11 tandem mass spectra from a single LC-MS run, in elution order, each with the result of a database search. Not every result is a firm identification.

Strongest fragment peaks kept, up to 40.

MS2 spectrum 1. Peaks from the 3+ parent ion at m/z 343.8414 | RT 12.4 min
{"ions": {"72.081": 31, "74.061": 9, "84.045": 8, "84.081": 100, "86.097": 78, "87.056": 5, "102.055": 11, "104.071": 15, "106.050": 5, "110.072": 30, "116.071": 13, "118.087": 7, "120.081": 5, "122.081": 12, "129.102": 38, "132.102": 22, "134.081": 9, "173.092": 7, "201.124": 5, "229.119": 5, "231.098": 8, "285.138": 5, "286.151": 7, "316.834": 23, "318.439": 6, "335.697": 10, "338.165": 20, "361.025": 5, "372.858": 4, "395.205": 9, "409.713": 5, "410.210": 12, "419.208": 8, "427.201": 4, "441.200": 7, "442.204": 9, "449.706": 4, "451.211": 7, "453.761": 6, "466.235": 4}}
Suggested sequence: KEEM[+15.9949]ARHL
ID confidence: uncertain
Alternative assignments: none
Observed mass: 1028.502 Da
Interpreted peaks: 132.102 -> y1, 451.211 -> y7^2, 449.706 -> b7^2, 442.204 -> y7-H2O^2, 441.200 -> b7-NH3^2, 338.165 -> precursor-NH3^3, 84.045 -> imm(E-H2O), 84.081 -> imm(K-NH3), 86.097 -> imm(L/I), 102.055 -> imm(E), 110.072 -> imm(H)

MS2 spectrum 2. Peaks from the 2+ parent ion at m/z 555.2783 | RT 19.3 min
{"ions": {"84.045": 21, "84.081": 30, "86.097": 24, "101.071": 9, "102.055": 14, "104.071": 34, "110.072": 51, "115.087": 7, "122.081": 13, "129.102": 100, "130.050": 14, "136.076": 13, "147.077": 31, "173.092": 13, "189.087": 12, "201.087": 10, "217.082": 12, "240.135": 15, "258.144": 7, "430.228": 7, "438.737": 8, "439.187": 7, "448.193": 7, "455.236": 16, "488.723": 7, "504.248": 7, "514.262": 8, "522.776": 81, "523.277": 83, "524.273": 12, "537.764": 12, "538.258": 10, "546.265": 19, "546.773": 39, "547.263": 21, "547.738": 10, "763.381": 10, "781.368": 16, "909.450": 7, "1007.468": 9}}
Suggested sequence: AEKTFEEKQ
ID confidence: secure
Alternative assignments: none
Mods: none
Calculated mass: 1108.5401 Da
Precursor error: +1.8 ppm
Backbone bonds with an ion: 4 of 8
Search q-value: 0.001
Observed mass: 1108.542 Da
Order not shown by the fragments: A1-E2, F5-K8
Interpreted peaks: 147.077 -> y1, 781.368 -> y6, 909.450 -> y7, 455.236 -> y7^2, 201.087 -> b2, 430.228 -> b4, 130.050 -> y1-NH3, 258.144 -> y2-NH3, 173.092 -> a2, 546.265 -> precursor-H2O^2, 546.773 -> precursor-NH3^2, 84.045 -> imm(E-H2O), 84.081 -> imm(K-NH3), 101.071 -> imm(Q), 102.055 -> imm(E)

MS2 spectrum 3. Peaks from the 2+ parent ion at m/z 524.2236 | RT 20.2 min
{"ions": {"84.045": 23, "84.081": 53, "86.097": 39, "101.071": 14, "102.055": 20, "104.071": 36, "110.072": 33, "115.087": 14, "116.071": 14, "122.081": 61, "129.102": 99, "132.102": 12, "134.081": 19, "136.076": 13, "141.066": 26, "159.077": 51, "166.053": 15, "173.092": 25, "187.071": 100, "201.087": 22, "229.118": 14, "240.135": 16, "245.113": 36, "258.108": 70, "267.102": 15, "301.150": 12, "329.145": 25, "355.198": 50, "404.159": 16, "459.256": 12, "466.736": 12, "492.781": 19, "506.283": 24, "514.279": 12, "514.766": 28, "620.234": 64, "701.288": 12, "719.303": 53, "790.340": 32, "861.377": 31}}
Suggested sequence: GEAAVSEHTM[+15.9949]
ID confidence: secure
Alternative assignments: none
Mods: oxidation on M10
Calculated mass: 1046.4339 Da
Precursor error: -1.2 ppm
Backbone bonds with an ion: 7 of 9
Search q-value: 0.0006
Observed mass: 1046.433 Da
Order not shown by the fragments: G1-E2, S6-E7
Interpreted peaks: 166.053 -> y1, 267.102 -> y2, 404.159 -> y3, 620.234 -> y5, 719.303 -> y6, 790.340 -> y7, 861.377 -> y8, 187.071 -> b2, 258.108 -> b3, 329.145 -> b4, 701.288 -> y6-H2O, 159.077 -> a2, 301.150 -> a4, 173.092 -> int(EA-CO), 201.087 -> int(EA), 84.045 -> imm(E-H2O), 102.055 -> imm(E), 110.072 -> imm(H)

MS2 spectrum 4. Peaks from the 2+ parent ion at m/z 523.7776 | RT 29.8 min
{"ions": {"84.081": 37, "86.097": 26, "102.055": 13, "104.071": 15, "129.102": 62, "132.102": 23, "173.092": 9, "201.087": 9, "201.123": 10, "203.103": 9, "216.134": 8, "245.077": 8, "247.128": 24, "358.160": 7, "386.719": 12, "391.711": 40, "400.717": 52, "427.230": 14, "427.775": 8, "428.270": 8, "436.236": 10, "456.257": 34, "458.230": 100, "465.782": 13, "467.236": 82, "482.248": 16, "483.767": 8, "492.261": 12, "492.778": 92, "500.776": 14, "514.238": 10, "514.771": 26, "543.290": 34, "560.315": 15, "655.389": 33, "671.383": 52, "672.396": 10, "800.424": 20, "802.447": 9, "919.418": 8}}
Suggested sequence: SGRLEKEDL
ID confidence: uncertain
Alternative assignments: REAVSKEDL (outside chance)
Observed mass: 1045.541 Da
Interpreted peaks under the best match: 132.102 -> y1, 247.128 -> y2, 543.290 -> b5, 671.383 -> b6, 800.424 -> b7, 400.717 -> b7^2, 458.230 -> b8^2, 358.160 -> y3-H2O, 391.711 -> b7-H2O^2, 514.771 -> precursor-H2O^2, 245.077 -> int(ED), 456.257 -> int(GRLE), 84.081 -> imm(K-NH3), 86.097 -> imm(L/I), 102.055 -> imm(E)

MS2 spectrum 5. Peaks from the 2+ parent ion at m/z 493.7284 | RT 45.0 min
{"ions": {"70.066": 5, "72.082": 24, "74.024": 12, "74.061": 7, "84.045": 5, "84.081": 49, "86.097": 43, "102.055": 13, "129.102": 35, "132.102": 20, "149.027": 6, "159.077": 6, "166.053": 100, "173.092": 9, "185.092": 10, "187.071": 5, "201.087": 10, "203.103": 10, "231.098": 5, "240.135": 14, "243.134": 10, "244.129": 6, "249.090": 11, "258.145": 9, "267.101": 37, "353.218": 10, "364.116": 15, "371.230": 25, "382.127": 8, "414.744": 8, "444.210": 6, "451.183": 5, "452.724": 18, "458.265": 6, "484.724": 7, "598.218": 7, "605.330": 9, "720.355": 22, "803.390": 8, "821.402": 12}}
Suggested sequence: KEISFDTM[+15.9949]
ID confidence: secure
Alternative assignments: none
Mods: oxidation on M8
Calculated mass: 985.4426 Da
Precursor error: -0.4 ppm
Backbone bonds with an ion: 6 of 7
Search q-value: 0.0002
Observed mass: 985.442 Da
Order not shown by the fragments: K1-E2
Interpreted peaks: 166.053 -> y1, 267.101 -> y2, 382.127 -> y3, 258.145 -> b2, 371.230 -> b3, 458.265 -> b4, 605.330 -> b5, 720.355 -> b6, 821.402 -> b7, 203.103 -> y2-CH4SO, 249.090 -> y2-H2O, 364.116 -> y3-H2O, 598.218 -> y5-H2O, 240.135 -> b2-H2O, 353.218 -> b3-H2O, 803.390 -> b7-H2O, 484.724 -> precursor-H2O^2, 243.134 -> int(EI), 451.183 -> int(SFDT), 74.061 -> imm(T), 84.045 -> imm(E-H2O), 84.081 -> imm(K-NH3), 86.097 -> imm(L/I), 102.055 -> imm(E)

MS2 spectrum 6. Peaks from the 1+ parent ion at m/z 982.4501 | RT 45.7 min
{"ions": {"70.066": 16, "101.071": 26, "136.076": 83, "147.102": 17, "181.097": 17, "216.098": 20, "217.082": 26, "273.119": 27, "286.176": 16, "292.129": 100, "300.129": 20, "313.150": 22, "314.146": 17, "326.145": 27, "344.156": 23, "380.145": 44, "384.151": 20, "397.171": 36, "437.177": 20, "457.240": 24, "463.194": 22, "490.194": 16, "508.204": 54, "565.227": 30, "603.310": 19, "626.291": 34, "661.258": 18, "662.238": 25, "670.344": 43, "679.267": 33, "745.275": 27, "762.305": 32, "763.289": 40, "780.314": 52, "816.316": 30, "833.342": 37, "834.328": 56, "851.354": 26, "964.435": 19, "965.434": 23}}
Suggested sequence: TDYQGNTAL
ID confidence: secure
Alternative assignments: none
Mods: none
Calculated mass: 981.4403 Da
Precursor error: +2.5 ppm
Backbone bonds with an ion: 7 of 8
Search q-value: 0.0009
Observed mass: 981.443 Da
Order not shown by the fragments: T1-D2
Interpreted peaks: 603.310 -> y6, 217.082 -> b2, 380.145 -> b3, 508.204 -> b4, 565.227 -> b5, 679.267 -> b6, 780.314 -> b7, 851.354 -> b8, 286.176 -> y3-H2O, 457.240 -> y5-H2O, 490.194 -> b4-H2O, 661.258 -> b6-H2O, 662.238 -> b6-NH3, 762.305 -> b7-H2O, 763.289 -> b7-NH3, 833.342 -> b8-H2O, 834.328 -> b8-NH3, 964.435 -> precursor-H2O, 216.098 -> int(NT), 273.119 -> int(GNT), 292.129 -> int(YQ), 300.129 -> int(QGN), 344.156 -> int(GNTA), 463.194 -> int(YQGN), 101.071 -> imm(Q), 136.076 -> imm(Y), 965.434 -> precursor-H2O iso1

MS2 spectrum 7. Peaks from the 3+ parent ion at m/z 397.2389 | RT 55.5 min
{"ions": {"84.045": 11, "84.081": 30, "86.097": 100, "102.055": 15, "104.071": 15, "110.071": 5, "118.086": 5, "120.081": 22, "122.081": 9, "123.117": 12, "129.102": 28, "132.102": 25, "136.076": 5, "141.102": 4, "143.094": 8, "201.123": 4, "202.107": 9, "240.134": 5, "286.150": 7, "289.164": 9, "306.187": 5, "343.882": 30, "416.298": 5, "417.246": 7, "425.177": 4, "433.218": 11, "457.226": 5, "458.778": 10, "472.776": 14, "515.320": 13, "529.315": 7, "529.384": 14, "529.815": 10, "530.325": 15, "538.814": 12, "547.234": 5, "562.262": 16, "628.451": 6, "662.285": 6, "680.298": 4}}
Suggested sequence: REFEVLRKL
ID confidence: secure
Alternative assignments: none
Mods: none
Calculated mass: 1188.6979 Da
Precursor error: -2.5 ppm
Backbone bonds with an ion: 6 of 8
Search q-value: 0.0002
Observed mass: 1188.695 Da
Order not shown by the fragments: R1-E2, R7-K8
Interpreted peaks: 132.102 -> y1, 416.298 -> y3, 529.384 -> y4, 628.451 -> y5, 286.150 -> b2, 433.218 -> b3, 562.262 -> b4, 84.045 -> imm(E-H2O), 84.081 -> imm(K-NH3), 86.097 -> imm(L/I), 102.055 -> imm(E), 120.081 -> imm(F)

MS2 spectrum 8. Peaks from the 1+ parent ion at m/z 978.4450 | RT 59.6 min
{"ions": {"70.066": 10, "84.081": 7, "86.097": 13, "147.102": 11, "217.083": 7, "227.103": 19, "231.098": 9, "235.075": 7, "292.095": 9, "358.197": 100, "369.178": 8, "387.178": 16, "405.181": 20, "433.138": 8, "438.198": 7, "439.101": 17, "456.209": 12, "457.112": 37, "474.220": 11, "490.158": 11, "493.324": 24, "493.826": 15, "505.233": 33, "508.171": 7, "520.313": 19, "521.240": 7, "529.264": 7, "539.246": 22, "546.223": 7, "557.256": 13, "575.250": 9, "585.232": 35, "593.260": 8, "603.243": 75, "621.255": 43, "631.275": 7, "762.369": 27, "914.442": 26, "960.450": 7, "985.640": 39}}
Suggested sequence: SELGSM[+15.9949]PEL
ID confidence: probable
Alternative assignments: none
Mods: oxidation on M6
Calculated mass: 977.4376 Da
Precursor error: +0.2 ppm
Backbone bonds with an ion: 3 of 8
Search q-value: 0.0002
Observed mass: 977.438 Da
Order not shown by the fragments: S1-E2, L3-S5, P7-L9
Interpreted peaks: 358.197 -> y3, 505.233 -> y4, 762.369 -> y7, 217.083 -> b2, 474.220 -> b5, 621.255 -> b6, 631.275 -> y6-H2O, 369.178 -> b4-H2O, 456.209 -> b5-H2O, 557.256 -> b6-CH4SO, 603.243 -> b6-H2O, 593.260 -> a6, 914.442 -> precursor-CH4SO, 227.103 -> int(PE), 235.075 -> int(SM[+15.9949]), 292.095 -> int(GSM[+15.9949]), 405.181 -> int(LGSM[+15.9949]), 70.066 -> imm(P), 86.097 -> imm(L/I)

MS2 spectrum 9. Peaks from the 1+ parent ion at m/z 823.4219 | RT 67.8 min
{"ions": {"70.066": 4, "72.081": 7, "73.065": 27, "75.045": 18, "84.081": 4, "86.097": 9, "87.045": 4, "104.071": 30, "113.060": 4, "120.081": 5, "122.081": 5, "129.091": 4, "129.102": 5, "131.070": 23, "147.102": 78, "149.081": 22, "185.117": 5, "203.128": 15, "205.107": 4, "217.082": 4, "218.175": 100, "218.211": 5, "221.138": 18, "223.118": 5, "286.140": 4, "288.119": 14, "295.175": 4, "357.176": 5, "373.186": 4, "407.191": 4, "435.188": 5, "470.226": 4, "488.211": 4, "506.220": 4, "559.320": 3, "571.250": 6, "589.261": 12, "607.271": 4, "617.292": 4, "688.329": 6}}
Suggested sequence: SEAFATVV
ID confidence: probable
Alternative assignments: none
Mods: none
Calculated mass: 822.4123 Da
Precursor error: +2.8 ppm
Backbone bonds with an ion: 5 of 7
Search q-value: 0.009
Observed mass: 822.415 Da
Order not shown by the fragments: S1-E2
Interpreted peaks: 217.082 -> b2, 288.119 -> b3, 435.188 -> b4, 506.220 -> b5, 607.271 -> b6, 488.211 -> b5-H2O, 589.261 -> b6-H2O, 688.329 -> b7-H2O, 407.191 -> a4, 72.081 -> imm(V), 120.081 -> imm(F)

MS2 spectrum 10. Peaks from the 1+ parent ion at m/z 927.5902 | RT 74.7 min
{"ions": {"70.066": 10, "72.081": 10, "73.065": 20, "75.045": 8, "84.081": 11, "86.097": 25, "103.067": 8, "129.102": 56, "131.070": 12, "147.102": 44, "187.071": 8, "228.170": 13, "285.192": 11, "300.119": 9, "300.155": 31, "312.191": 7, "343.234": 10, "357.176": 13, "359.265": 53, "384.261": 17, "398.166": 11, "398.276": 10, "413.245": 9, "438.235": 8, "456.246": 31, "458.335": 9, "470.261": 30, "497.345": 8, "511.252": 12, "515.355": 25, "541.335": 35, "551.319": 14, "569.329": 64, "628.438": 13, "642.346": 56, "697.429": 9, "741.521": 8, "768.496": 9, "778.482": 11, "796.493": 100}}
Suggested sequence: GEIIGVKVL
ID confidence: secure
Alternative assignments: none
Mods: none
Calculated mass: 926.5801 Da
Precursor error: +3.1 ppm
Backbone bonds with an ion: 7 of 8
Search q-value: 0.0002
Observed mass: 926.583 Da
Order not shown by the fragments: G1-E2
Interpreted peaks: 359.265 -> y3, 458.335 -> y4, 515.355 -> y5, 628.438 -> y6, 741.521 -> y7, 187.071 -> b2, 300.155 -> b3, 470.261 -> b5, 569.329 -> b6, 697.429 -> b7, 796.493 -> b8, 551.319 -> b6-H2O, 778.482 -> b8-H2O, 541.335 -> a6, 768.496 -> a8, 228.170 -> int(VK), 285.192 -> int(GVK), 384.261 -> int(GVKV), 398.276 -> int(IGVK), 72.081 -> imm(V), 84.081 -> imm(K-NH3), 86.097 -> imm(L/I)

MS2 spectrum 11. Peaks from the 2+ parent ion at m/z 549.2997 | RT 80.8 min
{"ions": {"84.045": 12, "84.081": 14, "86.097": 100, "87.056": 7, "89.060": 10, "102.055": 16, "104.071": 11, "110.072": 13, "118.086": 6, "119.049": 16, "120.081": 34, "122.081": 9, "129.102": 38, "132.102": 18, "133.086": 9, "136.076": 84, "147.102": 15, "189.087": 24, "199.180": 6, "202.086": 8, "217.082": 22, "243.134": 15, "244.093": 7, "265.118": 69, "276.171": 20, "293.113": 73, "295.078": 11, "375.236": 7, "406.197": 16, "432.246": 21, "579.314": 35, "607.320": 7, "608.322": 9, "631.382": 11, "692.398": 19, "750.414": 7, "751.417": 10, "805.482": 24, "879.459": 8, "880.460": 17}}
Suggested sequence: YELLFKEGV
ID confidence: secure
Alternative assignments: none
Mods: none
Calculated mass: 1096.5805 Da
Precursor error: +4.0 ppm
Backbone bonds with an ion: 5 of 8
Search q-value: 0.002
Observed mass: 1096.585 Da
Order not shown by the fragments: Y1-E2, K6-G8
Interpreted peaks: 118.086 -> y1, 432.246 -> y4, 579.314 -> y5, 692.398 -> y6, 805.482 -> y7, 293.113 -> b2, 406.197 -> b3, 265.118 -> a2, 243.134 -> int(EL), 276.171 -> int(FK), 84.045 -> imm(E-H2O), 84.081 -> imm(K-NH3), 86.097 -> imm(L/I), 102.055 -> imm(E), 120.081 -> imm(F), 136.076 -> imm(Y)

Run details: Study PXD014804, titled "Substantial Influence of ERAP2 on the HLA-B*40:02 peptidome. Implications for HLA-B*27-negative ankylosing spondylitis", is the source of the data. Material from Homo sapiens was analysed. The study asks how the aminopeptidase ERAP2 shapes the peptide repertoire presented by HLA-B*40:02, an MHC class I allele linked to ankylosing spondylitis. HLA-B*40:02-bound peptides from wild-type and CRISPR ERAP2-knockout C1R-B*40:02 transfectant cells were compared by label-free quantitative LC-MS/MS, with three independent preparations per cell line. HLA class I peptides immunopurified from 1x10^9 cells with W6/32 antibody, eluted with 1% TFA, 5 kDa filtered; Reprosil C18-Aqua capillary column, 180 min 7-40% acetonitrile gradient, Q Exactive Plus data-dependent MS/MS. Sample preparation did not include digestion with a protease. For these spectra the fragmentation method was HCD.